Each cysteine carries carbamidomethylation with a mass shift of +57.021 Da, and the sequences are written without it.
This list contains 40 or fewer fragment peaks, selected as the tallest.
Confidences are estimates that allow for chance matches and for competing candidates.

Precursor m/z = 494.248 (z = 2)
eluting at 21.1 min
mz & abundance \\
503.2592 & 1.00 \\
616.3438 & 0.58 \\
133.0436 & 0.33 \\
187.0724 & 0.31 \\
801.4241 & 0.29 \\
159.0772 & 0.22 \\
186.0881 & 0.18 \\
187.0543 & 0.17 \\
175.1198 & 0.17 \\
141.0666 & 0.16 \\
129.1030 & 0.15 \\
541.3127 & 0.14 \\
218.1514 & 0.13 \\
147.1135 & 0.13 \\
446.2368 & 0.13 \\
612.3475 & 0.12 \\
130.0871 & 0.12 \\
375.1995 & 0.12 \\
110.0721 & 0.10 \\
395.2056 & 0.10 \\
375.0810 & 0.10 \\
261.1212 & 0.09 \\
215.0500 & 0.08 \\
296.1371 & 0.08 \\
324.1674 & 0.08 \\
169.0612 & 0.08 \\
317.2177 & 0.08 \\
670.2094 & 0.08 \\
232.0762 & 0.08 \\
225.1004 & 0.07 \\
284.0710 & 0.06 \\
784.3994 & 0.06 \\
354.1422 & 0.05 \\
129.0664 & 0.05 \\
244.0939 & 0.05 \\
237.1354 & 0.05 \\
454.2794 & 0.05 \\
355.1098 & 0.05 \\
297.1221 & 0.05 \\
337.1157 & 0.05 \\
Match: GEGQLGAAER
Confidence in the match: 0.99
Could also be: none
Modifications: none | Chemical formula: C39H66N14O16 | Calculated mass: 986.4781 Da | Share of listed intensity explained: 55% | Cleavages seen: 7 of 9 | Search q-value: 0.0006 | Source protein: Elongation factor 2 (Eef2, P05197) | Residues: 240-249 | Protein's organism: Rattus norvegicus | Order not shown by the fragments: G1-E2, A8-E9
Fragment matches: y1 175.1198; y3 375.1995; y4 446.2368; y5 503.2592; y6 616.3438; y8 801.4241; b2 187.0724; b3 244.0939; y8-NH3 784.3994; b2-H2O 169.0612; b4-H2O 354.1422; a2 159.0772; int GA 129.0664; int GQ 186.0881

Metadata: Species listed for the study: Mus musculus and Rattus norvegicus. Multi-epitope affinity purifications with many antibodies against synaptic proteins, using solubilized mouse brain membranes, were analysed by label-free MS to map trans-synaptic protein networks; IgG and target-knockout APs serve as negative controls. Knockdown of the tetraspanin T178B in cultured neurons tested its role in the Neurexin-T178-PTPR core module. Digestion enzyme: trypsin. Ions fragmented via HCD.